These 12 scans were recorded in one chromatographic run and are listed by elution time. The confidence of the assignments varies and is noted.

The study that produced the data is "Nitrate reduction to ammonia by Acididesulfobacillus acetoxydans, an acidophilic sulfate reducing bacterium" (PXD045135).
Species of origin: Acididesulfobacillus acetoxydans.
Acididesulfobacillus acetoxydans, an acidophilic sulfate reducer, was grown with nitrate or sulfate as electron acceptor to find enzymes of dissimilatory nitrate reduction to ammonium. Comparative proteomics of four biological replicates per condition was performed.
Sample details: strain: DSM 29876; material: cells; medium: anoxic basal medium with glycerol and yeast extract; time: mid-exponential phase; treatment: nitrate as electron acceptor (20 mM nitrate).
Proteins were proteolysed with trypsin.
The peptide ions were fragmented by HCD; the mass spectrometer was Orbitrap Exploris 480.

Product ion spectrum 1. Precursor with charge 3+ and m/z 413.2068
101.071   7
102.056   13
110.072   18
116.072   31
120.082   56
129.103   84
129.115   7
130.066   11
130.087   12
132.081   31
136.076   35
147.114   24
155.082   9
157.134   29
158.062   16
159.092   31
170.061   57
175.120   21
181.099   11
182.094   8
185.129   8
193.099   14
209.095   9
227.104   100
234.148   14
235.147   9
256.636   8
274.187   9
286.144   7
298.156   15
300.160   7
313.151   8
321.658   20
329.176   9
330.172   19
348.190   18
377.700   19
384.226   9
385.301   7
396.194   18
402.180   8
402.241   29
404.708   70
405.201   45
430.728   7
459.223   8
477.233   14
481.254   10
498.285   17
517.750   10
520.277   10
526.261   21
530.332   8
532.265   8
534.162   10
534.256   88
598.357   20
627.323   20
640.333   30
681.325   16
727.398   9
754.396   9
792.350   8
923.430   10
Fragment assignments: y1 +K = 147.114, y2 +S = 234.148, y3 +N = 348.190, y4 +E = 477.233, y5 +G = 534.256, y6 +F = 681.325, y7 2+ +Q = 405.201, y8 +N = 923.430, y9 2+ +K = 526.261, y1-H2O = 129.103, y1-NH3 = 130.087, y4-H2O = 459.223, y7-NH3 = 792.350, y7-H2O 2+ = 396.194, y9-NH3 2+ = 517.750, b2-NH3 = 298.156, immonium Q = 101.071, immonium E = 102.056, immonium F = 120.082, immonium W = 159.092
Best hit: WKNQFGENSK
Assignment confidence: 0.99
Mass error: +7.9 ppm | Backbone bonds with an ion: 9 of 9 | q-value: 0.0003

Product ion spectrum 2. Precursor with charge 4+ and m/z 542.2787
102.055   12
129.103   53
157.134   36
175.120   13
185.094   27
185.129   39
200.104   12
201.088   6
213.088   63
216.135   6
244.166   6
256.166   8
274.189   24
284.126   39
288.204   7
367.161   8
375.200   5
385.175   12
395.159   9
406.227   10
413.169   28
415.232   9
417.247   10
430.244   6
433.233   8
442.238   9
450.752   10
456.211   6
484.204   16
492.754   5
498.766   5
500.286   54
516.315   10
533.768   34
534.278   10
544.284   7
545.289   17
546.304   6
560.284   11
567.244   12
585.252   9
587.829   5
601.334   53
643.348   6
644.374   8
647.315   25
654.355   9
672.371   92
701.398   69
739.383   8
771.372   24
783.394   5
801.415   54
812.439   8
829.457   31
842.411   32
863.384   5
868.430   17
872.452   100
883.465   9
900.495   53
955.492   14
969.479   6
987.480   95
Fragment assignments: y4 = 375.200, y6 +GQ = 560.284, y7 +S = 647.315, y9 +SE = 863.384, b4 = 546.304, b10 2+ = 545.289, y1-H2O = 129.103, b7-NH3 = 801.415, b8-NH3 = 872.452, b12-H2O 2+ = 643.348, immonium E = 102.055
Best hit: FRLEKGSAAELTSESGQNGGK
Assignment confidence: 0.90
Mass error: +6.6 ppm | Backbone bonds with an ion: 6 of 20 | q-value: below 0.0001
Probable second peptide in the scan: ALAQGQVELR (2+), giving y1 = 175.120, b2 = 185.129, b3 = 256.166, y2 = 288.204, y3 = 417.247, y4 = 516.315, y5 = 644.374, y6 = 701.398, y7 = 829.457, y8 = 900.495

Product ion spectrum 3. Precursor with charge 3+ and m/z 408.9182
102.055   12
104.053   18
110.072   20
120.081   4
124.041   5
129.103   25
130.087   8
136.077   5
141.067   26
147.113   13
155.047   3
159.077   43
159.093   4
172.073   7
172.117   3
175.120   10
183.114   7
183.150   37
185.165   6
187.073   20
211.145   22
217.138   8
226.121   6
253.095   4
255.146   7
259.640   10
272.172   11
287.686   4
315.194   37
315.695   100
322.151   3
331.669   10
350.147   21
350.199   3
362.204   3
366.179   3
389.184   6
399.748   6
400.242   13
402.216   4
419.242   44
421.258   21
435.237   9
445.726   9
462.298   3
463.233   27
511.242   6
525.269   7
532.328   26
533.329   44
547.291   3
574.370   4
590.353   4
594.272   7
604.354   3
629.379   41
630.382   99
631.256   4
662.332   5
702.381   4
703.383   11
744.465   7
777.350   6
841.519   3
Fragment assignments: y1 +K = 147.113, y5 2+ = 287.686, y7 +IG = 744.465, y8 +P = 841.519, y8 2+ = 421.258, b2 +GN = 172.073, y1-H2O = 129.103, y1-NH3 = 130.087, b2-NH3 = 155.047, immonium E = 102.055
Best hit: GNVLPIGGLKEK
Assignment confidence: 0.90
Mass error: +7.3 ppm | Backbone bonds with an ion: 5 of 11 | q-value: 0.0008

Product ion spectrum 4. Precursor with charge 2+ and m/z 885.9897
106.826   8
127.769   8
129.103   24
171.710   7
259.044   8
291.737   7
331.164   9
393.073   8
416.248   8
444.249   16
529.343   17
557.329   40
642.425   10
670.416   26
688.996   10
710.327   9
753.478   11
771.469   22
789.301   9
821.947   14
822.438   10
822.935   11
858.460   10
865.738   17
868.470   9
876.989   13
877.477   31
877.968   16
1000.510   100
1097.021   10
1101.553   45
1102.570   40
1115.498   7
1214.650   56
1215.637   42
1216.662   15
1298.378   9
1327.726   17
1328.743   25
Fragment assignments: y9 = 1000.510, y10 +T = 1101.553, y11 +L = 1214.650, y12 +I = 1327.726, y15 2+ +SDL = 821.947, b3 +KSD = 331.164, b4 +L = 444.249, b5 +I = 557.329, b6 +L = 670.416, b7 +T = 771.469, y1-H2O = 129.103, a6 = 642.425, precursor-H2O 2+ = 876.989, precursor-NH3 2+ = 877.477
Best hit: KSDLILTPAEVERDGK
Assignment confidence: 0.90
Mass error: +7.1 ppm | Backbone bonds with an ion: 6 of 15 | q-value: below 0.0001

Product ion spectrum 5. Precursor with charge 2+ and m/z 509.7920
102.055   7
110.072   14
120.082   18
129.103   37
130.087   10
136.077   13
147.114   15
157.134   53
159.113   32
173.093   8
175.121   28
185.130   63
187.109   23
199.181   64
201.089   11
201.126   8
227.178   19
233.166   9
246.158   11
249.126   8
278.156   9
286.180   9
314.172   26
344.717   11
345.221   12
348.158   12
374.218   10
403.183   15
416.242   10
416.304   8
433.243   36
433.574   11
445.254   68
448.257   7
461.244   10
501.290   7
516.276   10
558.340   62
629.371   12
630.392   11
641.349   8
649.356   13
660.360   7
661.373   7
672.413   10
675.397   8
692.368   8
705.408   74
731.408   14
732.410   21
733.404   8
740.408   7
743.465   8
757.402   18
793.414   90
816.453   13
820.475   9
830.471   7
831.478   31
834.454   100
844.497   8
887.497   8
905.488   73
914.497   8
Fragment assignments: y1 +R = 175.121, y2 +A = 246.158, y3 +Q = 374.218, y4 +A = 445.254, y5 +I = 558.340, y6 +F = 705.408, y7 +E = 834.454, y8 +A = 905.488, b2 +IA = 185.130, b3 +E = 314.172, b4 +F = 461.244, a2 = 157.134, a3 = 286.180, int(AE-CO) = 173.093, int(AE) = 201.089, int(AEF) = 348.158, immonium E = 102.055, immonium F = 120.082
Best hit: IAEFIAQAR
Assignment confidence: 0.99
Mass error: +8.6 ppm | Backbone bonds with an ion: 8 of 8 | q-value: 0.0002

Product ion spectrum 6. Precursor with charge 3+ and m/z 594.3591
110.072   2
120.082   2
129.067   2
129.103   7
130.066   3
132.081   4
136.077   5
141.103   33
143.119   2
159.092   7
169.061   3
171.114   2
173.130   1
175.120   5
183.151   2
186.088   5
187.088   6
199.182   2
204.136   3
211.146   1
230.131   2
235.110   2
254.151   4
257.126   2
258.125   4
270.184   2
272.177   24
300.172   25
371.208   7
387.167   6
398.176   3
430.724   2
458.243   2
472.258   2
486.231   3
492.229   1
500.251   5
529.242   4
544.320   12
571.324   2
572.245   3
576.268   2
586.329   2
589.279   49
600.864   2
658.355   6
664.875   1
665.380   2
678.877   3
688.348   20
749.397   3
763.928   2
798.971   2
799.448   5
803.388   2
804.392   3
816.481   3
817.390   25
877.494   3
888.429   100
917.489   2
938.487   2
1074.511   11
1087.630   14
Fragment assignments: y5 = 658.355, y13 2+ = 798.971, y1-H2O = 129.103, y2-NH3 2+ = 130.066
Best hit: IALKEVLDKLPEREK
Assignment confidence: 0.60
Competing matches: something unlisted (confidence 0.40)
Probable second peptide in the scan: IWAEVPMGER (2+), giving y1 = 175.120, b2 = 300.172, b3 = 371.208, b4 = 500.251, y5 = 589.279, y6 = 688.348, y7 = 817.390, y8 = 888.429

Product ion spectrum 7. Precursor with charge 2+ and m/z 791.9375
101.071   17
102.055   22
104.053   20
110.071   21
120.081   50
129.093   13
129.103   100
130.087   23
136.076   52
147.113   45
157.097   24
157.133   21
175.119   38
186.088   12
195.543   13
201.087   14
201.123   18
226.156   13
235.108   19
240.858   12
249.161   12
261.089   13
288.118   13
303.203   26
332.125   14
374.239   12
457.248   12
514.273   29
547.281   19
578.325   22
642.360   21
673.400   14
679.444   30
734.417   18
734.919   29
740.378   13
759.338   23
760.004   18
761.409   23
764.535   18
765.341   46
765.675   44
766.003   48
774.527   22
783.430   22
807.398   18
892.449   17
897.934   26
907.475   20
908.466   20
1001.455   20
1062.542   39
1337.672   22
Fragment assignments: y1 +K = 147.113, y3 +GV = 303.203, y4 +A = 374.239, y6 +GF = 578.325, y14 2+ = 734.417, b7 = 807.398, b10 +VVG = 1062.542, b13 +FAG = 1337.672, y1-H2O = 129.103, y1-NH3 = 130.087, precursor-NH3 2+ = 783.430, immonium F = 120.081, immonium Y = 136.076, y14 2+ iso1 = 734.919
Best hit: DRLYTTGVVGFAGVK
Assignment confidence: 0.98
Mass error: +5.7 ppm | Backbone bonds with an ion: 8 of 14 | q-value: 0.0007

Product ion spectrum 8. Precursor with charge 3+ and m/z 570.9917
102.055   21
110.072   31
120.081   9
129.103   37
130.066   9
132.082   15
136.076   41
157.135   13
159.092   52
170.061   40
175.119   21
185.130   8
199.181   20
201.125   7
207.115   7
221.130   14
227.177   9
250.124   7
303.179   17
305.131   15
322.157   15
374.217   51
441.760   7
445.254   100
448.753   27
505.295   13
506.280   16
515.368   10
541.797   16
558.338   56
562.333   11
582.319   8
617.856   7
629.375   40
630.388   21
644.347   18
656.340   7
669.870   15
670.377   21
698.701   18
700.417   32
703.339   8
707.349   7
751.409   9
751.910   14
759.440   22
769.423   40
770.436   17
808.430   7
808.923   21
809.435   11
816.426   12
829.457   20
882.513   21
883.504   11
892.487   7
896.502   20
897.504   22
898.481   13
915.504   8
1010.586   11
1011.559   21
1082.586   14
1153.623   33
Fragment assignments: y1 +R = 175.119, y3 +AG = 303.179, y4 +A = 374.217, y5 +A = 445.254, y6 +L = 558.338, y7 +A = 629.375, y8 +A = 700.417, y9 +E = 829.457, b2 +LI = 227.177, b6 = 769.423, b7 +L = 882.513, b7 2+ = 441.760, b8 +E = 1011.559, b8 2+ = 506.280, b9 +A = 1082.586, b9 2+ = 541.797, b10 +A = 1153.623, y13-NH3 2+ = 656.340, b6-H2O = 751.409, a2 = 199.181, int(AL-CO) = 157.135, int(AL) = 185.130, immonium E = 102.055
Best hit: LIREQELEAALAAAGR
Assignment confidence: 0.99
Mass error: +6.3 ppm | Backbone bonds with an ion: 10 of 15 | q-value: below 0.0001

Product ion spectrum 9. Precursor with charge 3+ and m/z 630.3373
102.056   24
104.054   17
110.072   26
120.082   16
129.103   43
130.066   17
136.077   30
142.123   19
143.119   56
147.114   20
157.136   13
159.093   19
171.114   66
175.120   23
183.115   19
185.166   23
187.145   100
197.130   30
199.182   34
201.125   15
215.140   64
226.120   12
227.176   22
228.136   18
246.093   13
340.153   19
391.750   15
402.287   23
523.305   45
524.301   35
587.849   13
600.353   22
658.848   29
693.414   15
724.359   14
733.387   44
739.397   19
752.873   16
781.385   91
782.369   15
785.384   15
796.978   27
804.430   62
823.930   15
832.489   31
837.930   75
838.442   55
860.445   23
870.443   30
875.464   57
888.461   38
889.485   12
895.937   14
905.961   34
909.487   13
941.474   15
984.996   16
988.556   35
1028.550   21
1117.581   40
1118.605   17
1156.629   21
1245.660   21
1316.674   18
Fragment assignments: y1 +K = 147.114, y3 +VR = 402.287, y6 +SED = 733.387, y7 +A = 804.430, y8 +A = 875.464, y9 +L = 988.556, y10 +E = 1117.581, y11 +Q = 1245.660, y12 +A = 1316.674, y12 2+ = 658.848, y13 2+ +M = 724.359, y14 2+ +G = 752.873, y15 2+ +G = 781.385, y16 2+ +L = 837.930, y17 2+ +T = 888.461, b2 +IT = 215.140, b12 = 1156.629, y1-H2O = 129.103, b2-H2O = 197.130, a2 = 187.145, int(LG-CO) = 143.119, int(LG) = 171.114, int(LGG) = 228.136, int(GGM) = 246.093, immonium E = 102.056, immonium M = 104.054
Best hit: ITLGGMAQELAASEDVRK
Assignment confidence: 0.99
Mass error: +9.3 ppm | Backbone bonds with an ion: 14 of 17 | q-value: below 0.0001

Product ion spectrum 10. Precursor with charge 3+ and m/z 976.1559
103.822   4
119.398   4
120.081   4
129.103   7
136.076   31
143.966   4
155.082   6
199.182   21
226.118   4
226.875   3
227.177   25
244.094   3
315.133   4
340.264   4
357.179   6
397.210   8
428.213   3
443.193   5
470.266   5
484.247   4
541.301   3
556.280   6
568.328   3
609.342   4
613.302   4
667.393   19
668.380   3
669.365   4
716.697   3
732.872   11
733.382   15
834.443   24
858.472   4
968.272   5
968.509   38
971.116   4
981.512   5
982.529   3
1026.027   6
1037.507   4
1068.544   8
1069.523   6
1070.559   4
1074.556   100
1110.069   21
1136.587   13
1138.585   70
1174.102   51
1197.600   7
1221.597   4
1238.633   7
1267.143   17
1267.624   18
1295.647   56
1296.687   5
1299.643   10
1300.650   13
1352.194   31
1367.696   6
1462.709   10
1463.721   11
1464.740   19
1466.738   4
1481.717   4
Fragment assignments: y7 = 834.443, y8 +F = 981.512, y9 +S = 1068.544, y10 +E = 1197.600, y12 +GL = 1367.696, y13 +P = 1464.740, y13 2+ = 732.872, b10 = 1037.507, b11 +V = 1136.587, b12 +Y = 1299.643, b13 +Y = 1462.709, y1-H2O = 129.103, precursor 2+ = 1463.721, immonium F = 120.081, immonium Y = 136.076, b12 iso1 = 1300.650
Best hit: FLEGHPAVEGVYYPGLESFPQYDLAK
Assignment confidence: 0.90
Mass error: +8.0 ppm | Backbone bonds with an ion: 9 of 25 | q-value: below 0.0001

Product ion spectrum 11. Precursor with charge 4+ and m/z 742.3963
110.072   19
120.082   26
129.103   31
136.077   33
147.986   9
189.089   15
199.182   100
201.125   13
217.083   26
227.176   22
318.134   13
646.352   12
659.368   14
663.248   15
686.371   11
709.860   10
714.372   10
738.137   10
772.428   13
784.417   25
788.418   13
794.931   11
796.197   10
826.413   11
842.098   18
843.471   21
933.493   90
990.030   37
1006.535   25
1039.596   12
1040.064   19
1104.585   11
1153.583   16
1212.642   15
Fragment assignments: y8 = 772.428, y9 +A = 843.471, y10 +Y = 1006.535, y17 2+ = 933.493, y18 2+ +L = 990.030, y23 3+ = 842.098, b2 +LI = 227.176, a2 = 199.182, precursor-NH3 4+ = 738.137, int(SE-CO) = 189.089, int(IS) = 201.125, int(SE) = 217.083, immonium H = 110.072, immonium F = 120.082, immonium Y = 136.077
Best hit: LISETDTEVLPHLVEHFYAGDLAAAVR
Assignment confidence: 0.90
Mass error: +12.6 ppm | Backbone bonds with an ion: 7 of 26 | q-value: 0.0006

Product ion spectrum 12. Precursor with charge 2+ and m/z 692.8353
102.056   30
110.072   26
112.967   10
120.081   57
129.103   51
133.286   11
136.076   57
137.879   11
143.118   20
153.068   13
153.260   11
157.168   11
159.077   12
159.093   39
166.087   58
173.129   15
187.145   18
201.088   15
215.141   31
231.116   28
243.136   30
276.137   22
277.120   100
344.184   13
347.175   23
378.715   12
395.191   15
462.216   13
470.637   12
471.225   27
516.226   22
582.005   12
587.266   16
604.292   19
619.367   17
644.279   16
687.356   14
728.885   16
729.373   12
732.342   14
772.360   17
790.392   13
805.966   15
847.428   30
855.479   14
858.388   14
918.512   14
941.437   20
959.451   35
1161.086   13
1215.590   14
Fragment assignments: y1 +F = 166.087, b2 +QF = 276.137, b3 +A = 347.175, b5 +WA = 604.292, b7 +GA = 732.342, y2-H2O = 277.120, b4-NH3 = 516.226, b5-NH3 = 587.266, b6-NH3 = 644.279, b8-NH3 = 772.360, b9-H2O = 858.388, b10-H2O = 959.451, int(TLE) = 344.184, immonium E = 102.056, immonium F = 120.081, immonium W = 159.093
Best hit: QFAWAGAGSTLEF
Assignment confidence: 0.90
Mass error: +7.3 ppm | Backbone bonds with an ion: 5 of 12 | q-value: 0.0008